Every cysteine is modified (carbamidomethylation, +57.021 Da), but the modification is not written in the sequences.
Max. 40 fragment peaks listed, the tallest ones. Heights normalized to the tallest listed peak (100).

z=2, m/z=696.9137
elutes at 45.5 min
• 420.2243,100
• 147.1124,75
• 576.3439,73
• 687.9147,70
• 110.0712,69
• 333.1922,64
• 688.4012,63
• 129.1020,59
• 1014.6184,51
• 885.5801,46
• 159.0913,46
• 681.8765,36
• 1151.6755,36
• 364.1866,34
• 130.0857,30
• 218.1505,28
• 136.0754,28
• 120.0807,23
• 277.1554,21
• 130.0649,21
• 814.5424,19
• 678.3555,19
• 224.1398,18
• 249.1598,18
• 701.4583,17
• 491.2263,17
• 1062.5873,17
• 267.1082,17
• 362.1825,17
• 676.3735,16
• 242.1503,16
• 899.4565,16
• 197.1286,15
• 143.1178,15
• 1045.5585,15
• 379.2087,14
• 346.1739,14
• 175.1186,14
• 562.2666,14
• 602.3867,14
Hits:
- QLHEAIVTLGLAK | 99%
PTMs: none; Chemical formula: C63H109N17O18; Calculated monoisotopic mass: 1391.8136 Da; Backbone bonds with an ion: 9 of 12; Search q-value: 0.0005; Protein: Leucine-rich PPR motif-containing protein, mitochondrial (Lrpprc, Q6PB66); Position in protein: 806-818; Species: Mus musculus
Peak annotations:
m/z 147.1124: y1
m/z 218.1505: y2
m/z 602.3867: y6
m/z 701.4583: y7
m/z 814.5424: y8
m/z 885.5801: y9
m/z 1014.6184: y10
m/z 1151.6755: y11
m/z 576.3439: y11²⁺
m/z 242.1503: b2
m/z 379.2087: b3
m/z 1062.5873: b10
m/z 129.1020: y1-H2O
m/z 130.0857: y1-NH3
m/z 224.1398: b2-H2O
m/z 362.1825: b3-NH3
m/z 491.2263: b4-NH3
m/z 562.2666: b5-NH3
m/z 1045.5585: b10-NH3
m/z 687.9147: precursor-H2O²⁺
m/z 688.4012: precursor-NH3²⁺
m/z 267.1082: int. HE
m/z 110.0712: immonium H

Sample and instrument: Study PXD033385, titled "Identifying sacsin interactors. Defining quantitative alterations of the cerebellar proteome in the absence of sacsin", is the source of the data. Species in the dataset: Homo sapiens and Mus musculus. Recorded for this sample: strain: C57BL/6; material: cerebellum; genotype: wild type; extract: whole tissue lysate (8 M urea); method: Orbitrap Exploris 480. Digest: trypsin. Ion dissociation was performed by HCD.